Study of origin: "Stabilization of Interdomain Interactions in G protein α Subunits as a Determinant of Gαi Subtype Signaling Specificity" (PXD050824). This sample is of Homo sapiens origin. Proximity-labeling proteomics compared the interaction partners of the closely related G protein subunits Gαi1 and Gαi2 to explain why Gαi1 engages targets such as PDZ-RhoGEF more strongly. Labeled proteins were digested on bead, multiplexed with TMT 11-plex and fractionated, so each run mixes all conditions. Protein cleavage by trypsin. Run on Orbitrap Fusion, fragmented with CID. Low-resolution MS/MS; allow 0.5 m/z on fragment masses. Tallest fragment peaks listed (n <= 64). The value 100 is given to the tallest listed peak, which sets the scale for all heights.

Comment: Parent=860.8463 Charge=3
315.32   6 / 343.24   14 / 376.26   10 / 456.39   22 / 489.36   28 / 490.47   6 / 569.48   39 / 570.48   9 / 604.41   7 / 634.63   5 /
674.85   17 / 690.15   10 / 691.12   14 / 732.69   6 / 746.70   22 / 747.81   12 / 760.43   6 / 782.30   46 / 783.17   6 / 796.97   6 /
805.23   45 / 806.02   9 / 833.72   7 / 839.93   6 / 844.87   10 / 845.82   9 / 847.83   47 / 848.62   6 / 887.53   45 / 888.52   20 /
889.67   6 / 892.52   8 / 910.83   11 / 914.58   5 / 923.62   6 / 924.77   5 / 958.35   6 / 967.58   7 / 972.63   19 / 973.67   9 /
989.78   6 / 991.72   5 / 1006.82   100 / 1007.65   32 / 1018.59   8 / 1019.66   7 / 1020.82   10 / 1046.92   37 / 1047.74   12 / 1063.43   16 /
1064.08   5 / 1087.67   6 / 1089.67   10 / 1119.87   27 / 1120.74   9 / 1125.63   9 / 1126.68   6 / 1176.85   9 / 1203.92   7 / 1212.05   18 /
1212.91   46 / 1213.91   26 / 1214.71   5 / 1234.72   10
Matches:
1) [+229.1629]-IILPPEK[+229.1629]ELAMPGEDLK[+229.1629] (99%)
Mods: a TMT 6/10/11-plex tag on the N-terminus, a TMT 6/10/11-plex tag on K7 and a TMT 6/10/11-plex tag on K17; Elemental formula: C110[13C]12H205N22[15N]3O32S; Mass error: -1.8 ppm; Intensity explained: 55%; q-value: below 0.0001; Protein match: Elongation factor Tu, mitochondrial (TUFM, P49411); Protein positions: 392-408; Taxon: Homo sapiens
Marked peaks: a1 at 315.32, b1 at 343.24, y1 at 376.26, b2 at 456.39, y2 at 489.36, y2+i at 490.47, b3 at 569.48, b3+i at 570.48, y3 at 604.41, b8²⁺ at 690.15, b9²⁺ at 746.70, b10²⁺ at 782.30, y11²⁺ at 844.87, b11²⁺ at 847.83, y6 at 887.53, y6+i at 888.52, b6 at 892.52, y13²⁺ at 958.35, y14²⁺ at 1006.82, y7 at 1018.59, b15²⁺ at 1046.92, y15²⁺ at 1063.43, y8 at 1089.67, y16²⁺ at 1119.87